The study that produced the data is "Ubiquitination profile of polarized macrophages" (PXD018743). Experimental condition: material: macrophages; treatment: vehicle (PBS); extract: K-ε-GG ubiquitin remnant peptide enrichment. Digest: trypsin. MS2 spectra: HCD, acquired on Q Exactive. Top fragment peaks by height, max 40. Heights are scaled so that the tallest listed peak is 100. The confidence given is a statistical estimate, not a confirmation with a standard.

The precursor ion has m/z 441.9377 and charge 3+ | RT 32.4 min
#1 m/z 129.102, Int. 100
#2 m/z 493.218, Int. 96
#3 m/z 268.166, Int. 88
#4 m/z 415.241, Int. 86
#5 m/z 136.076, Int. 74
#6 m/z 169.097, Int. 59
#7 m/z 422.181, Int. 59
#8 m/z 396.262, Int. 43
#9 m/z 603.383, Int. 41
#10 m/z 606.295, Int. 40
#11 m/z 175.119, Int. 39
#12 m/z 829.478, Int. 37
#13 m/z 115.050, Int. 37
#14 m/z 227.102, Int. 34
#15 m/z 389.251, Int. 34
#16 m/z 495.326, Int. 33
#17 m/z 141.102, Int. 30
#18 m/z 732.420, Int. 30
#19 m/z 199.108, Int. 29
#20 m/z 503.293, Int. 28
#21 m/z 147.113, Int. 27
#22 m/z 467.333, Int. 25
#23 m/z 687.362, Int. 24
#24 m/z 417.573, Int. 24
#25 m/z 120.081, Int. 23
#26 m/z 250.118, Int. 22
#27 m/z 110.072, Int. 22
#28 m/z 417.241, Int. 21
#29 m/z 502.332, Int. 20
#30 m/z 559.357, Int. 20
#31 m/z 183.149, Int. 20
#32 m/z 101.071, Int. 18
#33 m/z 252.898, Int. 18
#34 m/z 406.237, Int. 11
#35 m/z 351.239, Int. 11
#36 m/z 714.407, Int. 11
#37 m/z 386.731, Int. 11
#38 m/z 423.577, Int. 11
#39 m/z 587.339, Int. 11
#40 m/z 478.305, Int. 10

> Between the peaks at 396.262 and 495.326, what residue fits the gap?
The match is valine (V): gap 99.064, residue mass 99.068.

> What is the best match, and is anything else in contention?
KVPAVPETLK(+114.04)K (confidence 95%)

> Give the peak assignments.
- y1, 147.113
- y2, 389.251
- y3, 502.332
- y4, 603.383
- y5, 732.420
- y6, 829.478
- y6^2, 415.241
- b4, 396.262
- b5, 495.326
- y1-H2O, 129.102
- y5-H2O, 714.407
- y6-H2O^2, 406.237
- b5-NH3, 478.305
- a5, 467.333
- int VPA, 268.166

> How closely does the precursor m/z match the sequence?
Error in ppm: -0.7 (calculated m/z 441.9380).